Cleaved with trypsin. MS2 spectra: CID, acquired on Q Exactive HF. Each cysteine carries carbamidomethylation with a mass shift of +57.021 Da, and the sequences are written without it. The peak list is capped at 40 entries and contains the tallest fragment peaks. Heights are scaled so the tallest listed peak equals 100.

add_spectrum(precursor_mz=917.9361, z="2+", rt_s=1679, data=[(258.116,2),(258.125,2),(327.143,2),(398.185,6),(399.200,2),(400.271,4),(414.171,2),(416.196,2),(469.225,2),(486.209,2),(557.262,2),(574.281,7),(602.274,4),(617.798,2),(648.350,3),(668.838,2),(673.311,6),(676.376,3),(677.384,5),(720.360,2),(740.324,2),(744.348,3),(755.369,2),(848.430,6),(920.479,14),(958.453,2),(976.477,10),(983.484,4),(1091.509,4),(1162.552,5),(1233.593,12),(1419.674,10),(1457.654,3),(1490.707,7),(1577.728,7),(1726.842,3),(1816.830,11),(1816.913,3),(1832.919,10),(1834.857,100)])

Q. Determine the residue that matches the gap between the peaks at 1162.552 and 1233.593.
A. Gap: 71.041 | Match: alanine (A) | Residue mass: 71.037

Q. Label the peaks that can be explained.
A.
  400.271 y(3)+
  676.376 y(5)+
  848.430 y(7)+
  976.477 y(8)+
  1091.509 y(9)+
  1162.552 y(10)+
  1233.593 y(11)+
  1419.674 y(12)+
  1490.707 y(13)+
  1577.728 y(14)+
  258.125 b(2)+
  416.196 b(4)+
  602.274 b(5)+
  673.311 b(6)+
  744.348 b(7)+
  327.143 b(3)-H2O+
  398.185 b(4)-H2O+
  574.281 a(5)+
  1834.857 p+

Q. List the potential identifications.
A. {"AWSAWAADQGDFEKPR": "99%"}

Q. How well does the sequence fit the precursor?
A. Using the theoretical m/z of 917.9290, one obtains an error of +7.7 ppm.

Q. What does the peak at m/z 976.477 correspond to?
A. That peak, m/z 976.477, is y(8)+: the last 8 residues (QGDFEKPR), charge 1+.

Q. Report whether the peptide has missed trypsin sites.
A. Zero.

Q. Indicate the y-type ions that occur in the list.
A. y3, y5, y7, y8, y9, y10, y11, y12, y13 and y14.